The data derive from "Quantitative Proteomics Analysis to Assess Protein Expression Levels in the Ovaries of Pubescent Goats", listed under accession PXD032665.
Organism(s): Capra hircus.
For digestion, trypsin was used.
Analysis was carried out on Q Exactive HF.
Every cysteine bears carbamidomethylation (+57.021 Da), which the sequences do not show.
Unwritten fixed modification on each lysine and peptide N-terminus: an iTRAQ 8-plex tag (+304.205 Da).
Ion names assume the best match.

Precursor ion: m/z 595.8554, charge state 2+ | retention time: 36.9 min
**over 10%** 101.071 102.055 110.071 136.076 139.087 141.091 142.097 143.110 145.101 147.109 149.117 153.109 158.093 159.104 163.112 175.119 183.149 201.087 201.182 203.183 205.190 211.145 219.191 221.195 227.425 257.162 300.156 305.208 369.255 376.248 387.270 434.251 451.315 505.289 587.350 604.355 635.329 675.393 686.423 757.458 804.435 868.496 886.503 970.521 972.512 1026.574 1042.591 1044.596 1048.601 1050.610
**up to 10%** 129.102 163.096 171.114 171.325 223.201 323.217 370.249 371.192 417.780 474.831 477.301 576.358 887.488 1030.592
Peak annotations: E immonium (102.06), y(1)-NH3+ (158.09), y(1)+ (175.12), y(2)-NH3+ (257.16), internal VAE (300.16), whole tag (305.21), y(3)-NH3+ (370.25), internal AVAE (371.19), y(3)+ (387.27), b(1)+ (434.25), a(2)+ (477.30), b(2)+ (505.29), a(3)+ (576.36), y(5)+ (587.35), b(3)+ (604.36), b(4)+ (675.39), y(6)+ (686.42), y(7)+ (757.46), b(5)+ (804.44)
First choice: EAVAEIVR 99%
PTMs: only the fixed ones; Calculated monoisotopic mass: 1189.6973 Da; Precursor error: -0.9 ppm; Bonds covered: 6 of 7; Order not shown by the fragments: I6-V7